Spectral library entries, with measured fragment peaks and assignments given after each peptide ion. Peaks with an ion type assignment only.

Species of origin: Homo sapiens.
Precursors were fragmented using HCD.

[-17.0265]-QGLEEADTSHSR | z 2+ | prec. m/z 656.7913
110.072, int 8 <H immonium>
175.119, int 10 <y(1)>
241.080, int 56 <EE-H2O internal>
243.134, int 56 <LE internal>
254.150, int 45 <a(3)>
259.092, int 36 <EE internal>
262.150, int 46 <y(2)>
282.143, int 19 <b(3)>
399.210, int 19 <y(3)>
411.189, int 12 <b(4)>
486.240, int 41 <y(4)>
540.224, int 12 <b(5)>
587.289, int 77 <y(5)>
702.315, int 53 <y(6)>
773.354, int 100 <y(7)>
902.396, int 36 <y(8)>
ID confidence: 99%

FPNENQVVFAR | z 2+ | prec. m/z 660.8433
120.082, int 24 <F immonium>
175.120, int 16 <y(1)>
212.104, int 19 <PN internal>
217.135, int 29 <a(2)>
245.129, int 20 <b(2)>
246.156, int 13 <y(2)>
341.148, int 16 <PNE internal>
393.226, int 40 <y(3)>
488.216, int 5 <b(4)>
492.295, int 53 <y(4)>
578.792, int 26 <y(10)-NH3++>
587.307, int 100 <y(10)++>
591.366, int 40 <y(5)>
652.328, int 39 <prec-NH3++>
719.426, int 21 <y(6)>
833.466, int 59 <y(7)>
962.510, int 45 <y(8)>
1059.529, int 6 <y(9)-NH3>
1076.550, int 92 <y(9)>
ID confidence: 99%